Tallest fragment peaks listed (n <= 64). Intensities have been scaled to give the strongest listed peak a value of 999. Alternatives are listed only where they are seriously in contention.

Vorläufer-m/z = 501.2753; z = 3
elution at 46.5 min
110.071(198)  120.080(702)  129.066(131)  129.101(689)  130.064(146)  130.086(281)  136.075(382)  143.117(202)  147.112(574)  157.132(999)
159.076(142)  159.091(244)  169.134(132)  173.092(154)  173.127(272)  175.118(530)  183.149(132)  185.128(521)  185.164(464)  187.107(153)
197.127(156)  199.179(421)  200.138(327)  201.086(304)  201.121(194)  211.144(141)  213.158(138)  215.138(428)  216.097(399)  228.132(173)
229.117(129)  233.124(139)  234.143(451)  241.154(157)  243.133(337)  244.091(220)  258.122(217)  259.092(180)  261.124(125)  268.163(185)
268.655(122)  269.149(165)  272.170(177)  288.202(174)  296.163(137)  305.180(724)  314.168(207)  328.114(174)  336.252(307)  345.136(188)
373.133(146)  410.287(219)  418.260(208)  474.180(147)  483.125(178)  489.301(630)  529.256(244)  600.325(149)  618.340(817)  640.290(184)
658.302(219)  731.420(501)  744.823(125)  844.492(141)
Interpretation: ALTNEEILEAIASK
Confidence: confident, 99%
Mods: none; Chemical formula: C65H112N16O24; Intensity explained: 46%; Backbone bonds with an ion: 10 of 13; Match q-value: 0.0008; Stretches of unproven order: A1-L2, T3-E5
Ion assignments: 147.11 = y1 +K; 234.14 = y2 +S; 305.18 = y3 +A; 418.26 = y4 +I; 489.30 = y5 +A; 618.34 = y6 +E; 731.42 = y7 +L; 844.49 = y8 +I; 185.13 = b2 +AL; 529.26 = b5 +TNE; 658.30 = b6 +E; 129.10 = y1-H2O; 130.09 = y1-NH3; 201.12 = y4-NH3²⁺; 600.33 = y6-H2O; 268.16 = b3-H2O; 640.29 = b6-H2O; 157.13 = a2; 314.17 = int(LEA); 345.14 = int(TNE); 373.13 = int(NEE); 474.18 = int(TNEE)

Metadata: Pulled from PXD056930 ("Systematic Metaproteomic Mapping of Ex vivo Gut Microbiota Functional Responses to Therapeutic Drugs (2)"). The sample: organism: human gut metagenome; material: feces (ex vivo cultured gut microbiota). Cleaved with trypsin. Acquisition details: instrument Orbitrap Exploris 480, fragmentation HCD.